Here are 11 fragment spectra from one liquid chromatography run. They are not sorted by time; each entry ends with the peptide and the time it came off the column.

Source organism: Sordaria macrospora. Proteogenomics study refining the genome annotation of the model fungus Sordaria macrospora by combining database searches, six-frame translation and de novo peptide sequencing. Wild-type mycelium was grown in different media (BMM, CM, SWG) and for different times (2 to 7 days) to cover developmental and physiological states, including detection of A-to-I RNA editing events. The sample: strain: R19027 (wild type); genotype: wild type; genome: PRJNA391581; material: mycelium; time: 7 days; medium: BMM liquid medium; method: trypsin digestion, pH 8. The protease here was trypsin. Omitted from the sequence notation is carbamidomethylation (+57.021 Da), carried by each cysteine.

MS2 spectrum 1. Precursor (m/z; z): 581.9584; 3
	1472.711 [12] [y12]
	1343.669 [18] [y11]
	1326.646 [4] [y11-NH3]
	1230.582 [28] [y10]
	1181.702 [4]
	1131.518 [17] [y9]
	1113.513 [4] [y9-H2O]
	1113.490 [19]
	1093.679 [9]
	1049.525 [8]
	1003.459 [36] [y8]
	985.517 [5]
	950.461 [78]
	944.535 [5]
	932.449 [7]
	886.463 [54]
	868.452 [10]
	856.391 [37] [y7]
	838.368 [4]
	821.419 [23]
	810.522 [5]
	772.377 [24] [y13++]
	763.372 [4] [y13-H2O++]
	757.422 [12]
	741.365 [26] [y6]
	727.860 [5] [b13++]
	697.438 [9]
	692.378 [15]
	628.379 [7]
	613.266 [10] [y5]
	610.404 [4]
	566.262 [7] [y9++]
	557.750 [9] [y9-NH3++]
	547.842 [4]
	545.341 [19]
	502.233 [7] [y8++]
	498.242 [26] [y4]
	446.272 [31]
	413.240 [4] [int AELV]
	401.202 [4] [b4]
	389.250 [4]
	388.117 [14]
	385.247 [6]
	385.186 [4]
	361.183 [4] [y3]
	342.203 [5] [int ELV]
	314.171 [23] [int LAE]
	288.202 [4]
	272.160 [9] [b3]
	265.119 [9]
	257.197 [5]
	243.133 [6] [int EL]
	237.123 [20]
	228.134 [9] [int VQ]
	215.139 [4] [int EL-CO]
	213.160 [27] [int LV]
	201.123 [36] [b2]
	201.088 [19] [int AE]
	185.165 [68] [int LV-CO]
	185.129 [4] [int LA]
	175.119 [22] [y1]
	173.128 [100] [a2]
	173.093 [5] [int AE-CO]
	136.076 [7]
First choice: SLAELVQFN(deam)KDHADR [confident, 99%]
Retention time: 43.9 min

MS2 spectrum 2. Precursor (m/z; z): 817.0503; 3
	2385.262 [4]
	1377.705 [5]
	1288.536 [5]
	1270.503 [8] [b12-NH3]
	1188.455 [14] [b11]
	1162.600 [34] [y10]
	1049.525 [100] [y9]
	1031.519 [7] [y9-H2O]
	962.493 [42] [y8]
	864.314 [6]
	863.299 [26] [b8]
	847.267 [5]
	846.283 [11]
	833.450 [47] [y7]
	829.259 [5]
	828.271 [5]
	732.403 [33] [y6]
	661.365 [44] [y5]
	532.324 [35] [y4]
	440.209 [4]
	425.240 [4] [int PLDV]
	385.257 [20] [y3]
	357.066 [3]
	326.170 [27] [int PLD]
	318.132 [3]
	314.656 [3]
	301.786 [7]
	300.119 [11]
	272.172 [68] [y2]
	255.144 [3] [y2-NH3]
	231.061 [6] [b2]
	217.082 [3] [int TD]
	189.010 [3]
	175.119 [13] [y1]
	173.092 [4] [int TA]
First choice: N(deam)DSTDTNNPLDVLSETAEFIPR [fairly confident, 95%]
Retention time: 118.0 min

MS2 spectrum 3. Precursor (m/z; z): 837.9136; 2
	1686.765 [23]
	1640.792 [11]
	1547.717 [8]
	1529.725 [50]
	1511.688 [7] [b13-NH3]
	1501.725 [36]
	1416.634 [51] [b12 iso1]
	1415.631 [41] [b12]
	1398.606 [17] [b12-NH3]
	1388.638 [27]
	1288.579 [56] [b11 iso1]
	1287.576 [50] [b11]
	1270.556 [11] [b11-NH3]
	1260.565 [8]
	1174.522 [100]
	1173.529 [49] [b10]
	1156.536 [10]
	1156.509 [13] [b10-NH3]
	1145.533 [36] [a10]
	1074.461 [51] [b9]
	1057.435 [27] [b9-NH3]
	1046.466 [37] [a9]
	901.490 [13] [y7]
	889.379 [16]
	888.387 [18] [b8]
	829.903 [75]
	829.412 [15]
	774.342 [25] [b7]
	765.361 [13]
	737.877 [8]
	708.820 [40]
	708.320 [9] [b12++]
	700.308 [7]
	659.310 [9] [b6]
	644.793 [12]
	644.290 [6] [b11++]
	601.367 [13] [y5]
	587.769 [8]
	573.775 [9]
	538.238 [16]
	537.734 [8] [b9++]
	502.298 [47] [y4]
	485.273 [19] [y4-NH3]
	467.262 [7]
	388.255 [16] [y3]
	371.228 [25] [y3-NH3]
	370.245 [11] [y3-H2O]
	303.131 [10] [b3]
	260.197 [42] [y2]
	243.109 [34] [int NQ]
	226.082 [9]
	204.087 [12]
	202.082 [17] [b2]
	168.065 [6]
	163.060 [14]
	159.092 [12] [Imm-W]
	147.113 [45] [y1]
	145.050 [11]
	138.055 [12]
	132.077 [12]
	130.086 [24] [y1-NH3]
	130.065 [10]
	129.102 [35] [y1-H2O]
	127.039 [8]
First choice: SNTAERDNWVNQLK [confident, 98%]
Retention time: 28.7 min

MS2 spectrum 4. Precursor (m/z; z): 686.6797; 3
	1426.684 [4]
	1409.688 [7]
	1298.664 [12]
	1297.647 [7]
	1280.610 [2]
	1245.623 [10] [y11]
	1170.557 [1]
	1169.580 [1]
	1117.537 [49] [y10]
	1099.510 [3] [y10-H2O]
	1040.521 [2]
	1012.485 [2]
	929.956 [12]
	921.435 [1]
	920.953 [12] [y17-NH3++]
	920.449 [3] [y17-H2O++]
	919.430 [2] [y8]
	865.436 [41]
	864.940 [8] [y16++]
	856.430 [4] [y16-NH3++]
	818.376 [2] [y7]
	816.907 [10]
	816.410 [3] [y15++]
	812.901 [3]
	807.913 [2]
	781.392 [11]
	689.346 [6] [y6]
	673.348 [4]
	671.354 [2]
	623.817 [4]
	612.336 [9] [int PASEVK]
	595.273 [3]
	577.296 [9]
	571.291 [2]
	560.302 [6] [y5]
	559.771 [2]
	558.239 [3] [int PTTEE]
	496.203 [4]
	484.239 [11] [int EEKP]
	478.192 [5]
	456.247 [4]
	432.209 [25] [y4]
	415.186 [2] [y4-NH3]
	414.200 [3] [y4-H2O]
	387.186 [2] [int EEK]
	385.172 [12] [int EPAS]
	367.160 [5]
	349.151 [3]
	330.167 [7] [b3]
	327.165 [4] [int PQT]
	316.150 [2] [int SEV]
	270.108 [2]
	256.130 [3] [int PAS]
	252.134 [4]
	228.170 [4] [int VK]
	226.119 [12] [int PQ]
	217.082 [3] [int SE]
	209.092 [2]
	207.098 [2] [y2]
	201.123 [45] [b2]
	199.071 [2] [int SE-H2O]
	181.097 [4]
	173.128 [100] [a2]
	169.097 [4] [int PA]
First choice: TVEPASEVKPTTEEKPQTS [confident, 99%]
Retention time: 19.2 min

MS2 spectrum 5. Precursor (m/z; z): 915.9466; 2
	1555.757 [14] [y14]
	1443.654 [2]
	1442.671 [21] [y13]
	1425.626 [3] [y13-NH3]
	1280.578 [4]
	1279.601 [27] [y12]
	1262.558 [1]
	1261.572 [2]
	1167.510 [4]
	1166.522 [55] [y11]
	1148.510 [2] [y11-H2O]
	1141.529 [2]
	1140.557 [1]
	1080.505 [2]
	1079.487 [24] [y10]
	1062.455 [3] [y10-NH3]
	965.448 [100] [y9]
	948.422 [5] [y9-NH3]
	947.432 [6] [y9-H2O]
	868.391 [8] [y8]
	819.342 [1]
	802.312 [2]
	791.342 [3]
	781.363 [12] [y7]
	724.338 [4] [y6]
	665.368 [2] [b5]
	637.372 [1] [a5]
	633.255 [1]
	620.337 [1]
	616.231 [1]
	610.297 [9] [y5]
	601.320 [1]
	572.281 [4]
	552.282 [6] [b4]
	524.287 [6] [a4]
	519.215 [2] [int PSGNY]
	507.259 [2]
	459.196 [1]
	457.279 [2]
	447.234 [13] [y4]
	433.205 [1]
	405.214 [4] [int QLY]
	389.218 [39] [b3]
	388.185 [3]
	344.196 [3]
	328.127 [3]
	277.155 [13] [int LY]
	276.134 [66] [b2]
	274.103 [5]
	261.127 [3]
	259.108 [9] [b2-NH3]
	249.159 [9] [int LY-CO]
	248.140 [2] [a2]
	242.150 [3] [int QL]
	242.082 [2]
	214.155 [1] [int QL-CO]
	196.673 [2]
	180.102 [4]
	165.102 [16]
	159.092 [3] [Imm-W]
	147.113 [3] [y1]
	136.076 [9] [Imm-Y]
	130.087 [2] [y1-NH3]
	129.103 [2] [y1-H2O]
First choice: FQLYLSNPSGNYGGWK [confident, 99%]
Retention time: 68.0 min

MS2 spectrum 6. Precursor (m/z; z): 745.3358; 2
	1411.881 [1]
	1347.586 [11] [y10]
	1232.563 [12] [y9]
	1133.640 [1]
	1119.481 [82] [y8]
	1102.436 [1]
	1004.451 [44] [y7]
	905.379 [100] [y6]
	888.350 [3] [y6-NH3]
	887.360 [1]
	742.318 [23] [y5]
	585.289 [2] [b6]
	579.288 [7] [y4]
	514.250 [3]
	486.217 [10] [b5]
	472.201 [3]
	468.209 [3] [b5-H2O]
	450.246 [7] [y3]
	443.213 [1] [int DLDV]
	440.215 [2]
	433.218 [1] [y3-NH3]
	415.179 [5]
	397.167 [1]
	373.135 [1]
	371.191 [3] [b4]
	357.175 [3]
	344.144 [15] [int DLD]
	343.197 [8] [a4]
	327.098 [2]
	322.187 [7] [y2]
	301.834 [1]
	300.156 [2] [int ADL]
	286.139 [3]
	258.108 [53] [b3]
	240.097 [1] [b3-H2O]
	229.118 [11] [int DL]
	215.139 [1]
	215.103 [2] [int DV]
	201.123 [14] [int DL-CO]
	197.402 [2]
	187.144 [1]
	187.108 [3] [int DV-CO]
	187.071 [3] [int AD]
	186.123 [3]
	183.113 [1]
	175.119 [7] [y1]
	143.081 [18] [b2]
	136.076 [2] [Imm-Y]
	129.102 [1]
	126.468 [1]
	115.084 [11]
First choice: AADLDVYM(diox)EQFR [fairly confident, 90%]
Retention time: 51.4 min

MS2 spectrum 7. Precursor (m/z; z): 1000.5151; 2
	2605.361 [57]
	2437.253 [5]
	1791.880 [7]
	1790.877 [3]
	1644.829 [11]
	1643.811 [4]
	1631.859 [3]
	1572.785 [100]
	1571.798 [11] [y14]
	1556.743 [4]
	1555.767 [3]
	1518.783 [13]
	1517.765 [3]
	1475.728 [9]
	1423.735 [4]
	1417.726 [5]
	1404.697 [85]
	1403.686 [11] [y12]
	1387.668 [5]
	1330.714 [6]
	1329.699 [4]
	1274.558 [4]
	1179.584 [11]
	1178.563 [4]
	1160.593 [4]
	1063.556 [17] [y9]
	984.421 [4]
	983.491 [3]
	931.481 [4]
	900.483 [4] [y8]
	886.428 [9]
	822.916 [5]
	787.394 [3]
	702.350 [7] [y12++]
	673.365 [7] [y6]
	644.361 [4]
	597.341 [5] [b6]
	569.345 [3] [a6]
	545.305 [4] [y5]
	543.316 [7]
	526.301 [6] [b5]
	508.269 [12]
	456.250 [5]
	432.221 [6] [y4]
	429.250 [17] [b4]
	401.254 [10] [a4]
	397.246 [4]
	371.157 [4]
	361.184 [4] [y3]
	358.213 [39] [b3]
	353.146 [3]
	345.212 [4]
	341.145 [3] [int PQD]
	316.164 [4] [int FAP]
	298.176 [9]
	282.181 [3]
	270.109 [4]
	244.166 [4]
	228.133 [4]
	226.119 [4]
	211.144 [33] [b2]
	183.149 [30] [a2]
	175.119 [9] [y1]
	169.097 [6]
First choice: PIFAPAPQDYNIQLAGER [confident, 99%]
Retention time: 69.5 min

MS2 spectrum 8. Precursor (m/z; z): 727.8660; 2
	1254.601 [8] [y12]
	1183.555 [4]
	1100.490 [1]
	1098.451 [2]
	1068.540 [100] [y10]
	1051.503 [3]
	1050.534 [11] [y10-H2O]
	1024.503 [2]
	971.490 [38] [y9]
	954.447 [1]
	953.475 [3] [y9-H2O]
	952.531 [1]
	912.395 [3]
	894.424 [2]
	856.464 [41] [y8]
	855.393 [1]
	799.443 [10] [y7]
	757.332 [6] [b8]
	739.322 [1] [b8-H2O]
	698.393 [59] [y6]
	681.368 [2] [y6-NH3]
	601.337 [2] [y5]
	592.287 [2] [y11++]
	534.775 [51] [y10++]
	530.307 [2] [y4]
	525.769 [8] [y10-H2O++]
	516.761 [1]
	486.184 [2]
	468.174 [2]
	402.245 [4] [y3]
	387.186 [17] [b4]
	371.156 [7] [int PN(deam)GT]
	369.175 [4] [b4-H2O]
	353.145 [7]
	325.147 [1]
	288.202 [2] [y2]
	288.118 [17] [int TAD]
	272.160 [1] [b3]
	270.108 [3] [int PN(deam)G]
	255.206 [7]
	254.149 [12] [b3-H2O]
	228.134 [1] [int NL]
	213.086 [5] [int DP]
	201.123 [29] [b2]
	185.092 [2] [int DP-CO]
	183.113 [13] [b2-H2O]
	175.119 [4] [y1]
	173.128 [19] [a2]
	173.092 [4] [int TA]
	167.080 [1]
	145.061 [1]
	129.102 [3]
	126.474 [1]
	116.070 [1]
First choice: VTADPN(deam)GTPAQNLR [confident, 99%]
Retention time: 24.5 min

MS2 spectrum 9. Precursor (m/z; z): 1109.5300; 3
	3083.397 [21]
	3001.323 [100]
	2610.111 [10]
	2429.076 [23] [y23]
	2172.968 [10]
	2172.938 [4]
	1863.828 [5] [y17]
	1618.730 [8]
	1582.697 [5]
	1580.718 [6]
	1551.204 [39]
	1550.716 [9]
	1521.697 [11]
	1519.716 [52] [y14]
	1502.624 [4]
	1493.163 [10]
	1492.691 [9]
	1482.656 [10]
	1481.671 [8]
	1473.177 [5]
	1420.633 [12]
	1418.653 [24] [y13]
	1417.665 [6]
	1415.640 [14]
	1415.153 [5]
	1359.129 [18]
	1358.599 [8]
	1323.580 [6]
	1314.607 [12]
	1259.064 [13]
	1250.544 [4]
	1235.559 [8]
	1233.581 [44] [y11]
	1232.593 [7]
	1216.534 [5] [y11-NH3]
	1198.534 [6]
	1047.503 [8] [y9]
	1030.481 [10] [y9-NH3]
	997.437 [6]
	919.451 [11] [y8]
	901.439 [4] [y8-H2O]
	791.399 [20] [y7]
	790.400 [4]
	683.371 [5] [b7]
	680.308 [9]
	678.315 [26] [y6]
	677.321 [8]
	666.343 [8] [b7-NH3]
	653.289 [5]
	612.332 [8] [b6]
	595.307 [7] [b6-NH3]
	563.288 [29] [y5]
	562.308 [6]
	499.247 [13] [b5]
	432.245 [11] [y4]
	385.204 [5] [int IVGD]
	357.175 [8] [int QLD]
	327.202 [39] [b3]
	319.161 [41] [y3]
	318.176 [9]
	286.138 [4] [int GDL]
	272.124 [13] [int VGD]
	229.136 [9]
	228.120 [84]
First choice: NIVGDLAQSGSIGHNNMVTGQGEQQLDMIN(deam)GK [fairly confident, 90%]
Retention time: 65.8 min

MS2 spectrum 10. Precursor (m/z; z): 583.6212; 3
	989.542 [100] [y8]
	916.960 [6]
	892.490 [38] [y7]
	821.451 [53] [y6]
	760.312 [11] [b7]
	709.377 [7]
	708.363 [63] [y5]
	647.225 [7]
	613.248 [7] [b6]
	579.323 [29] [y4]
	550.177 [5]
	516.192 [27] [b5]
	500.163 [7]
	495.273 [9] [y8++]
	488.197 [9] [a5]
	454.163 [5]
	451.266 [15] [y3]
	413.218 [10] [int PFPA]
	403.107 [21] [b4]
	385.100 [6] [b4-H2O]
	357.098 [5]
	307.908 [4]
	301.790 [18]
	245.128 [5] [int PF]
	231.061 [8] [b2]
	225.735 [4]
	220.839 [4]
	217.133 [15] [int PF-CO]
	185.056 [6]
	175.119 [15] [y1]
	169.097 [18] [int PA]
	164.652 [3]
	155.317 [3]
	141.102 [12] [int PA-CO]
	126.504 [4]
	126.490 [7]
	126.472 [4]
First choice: N(deam)DGDIPFPAIEQYLR [confident, 98%]
Retention time: 104.1 min

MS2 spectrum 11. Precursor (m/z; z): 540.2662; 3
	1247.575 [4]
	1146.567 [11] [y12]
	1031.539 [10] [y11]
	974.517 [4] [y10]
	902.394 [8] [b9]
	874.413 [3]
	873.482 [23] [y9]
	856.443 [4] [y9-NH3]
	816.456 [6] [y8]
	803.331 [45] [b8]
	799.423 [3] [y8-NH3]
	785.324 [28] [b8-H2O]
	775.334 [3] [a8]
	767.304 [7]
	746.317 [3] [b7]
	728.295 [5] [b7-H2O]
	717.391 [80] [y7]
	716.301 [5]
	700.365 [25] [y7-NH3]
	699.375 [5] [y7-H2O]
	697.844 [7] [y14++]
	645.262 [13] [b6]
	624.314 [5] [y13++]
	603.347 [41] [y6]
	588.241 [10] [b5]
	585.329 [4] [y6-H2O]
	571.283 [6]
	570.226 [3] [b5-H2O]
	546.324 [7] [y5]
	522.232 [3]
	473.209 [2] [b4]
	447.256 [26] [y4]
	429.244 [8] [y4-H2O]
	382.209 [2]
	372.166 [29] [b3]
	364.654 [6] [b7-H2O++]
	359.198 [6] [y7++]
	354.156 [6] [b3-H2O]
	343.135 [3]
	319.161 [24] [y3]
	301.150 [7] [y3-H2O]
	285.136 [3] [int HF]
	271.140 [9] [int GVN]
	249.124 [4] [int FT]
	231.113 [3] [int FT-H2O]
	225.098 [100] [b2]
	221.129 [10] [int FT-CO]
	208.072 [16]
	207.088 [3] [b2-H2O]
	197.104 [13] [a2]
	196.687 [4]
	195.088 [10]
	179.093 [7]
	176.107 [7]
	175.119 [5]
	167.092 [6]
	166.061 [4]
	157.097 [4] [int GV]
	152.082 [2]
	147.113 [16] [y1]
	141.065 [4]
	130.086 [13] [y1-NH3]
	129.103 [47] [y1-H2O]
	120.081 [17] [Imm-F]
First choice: SHFTN(deam)GTGVNGVKGDK [confident, 99%]
Retention time: 7.3 min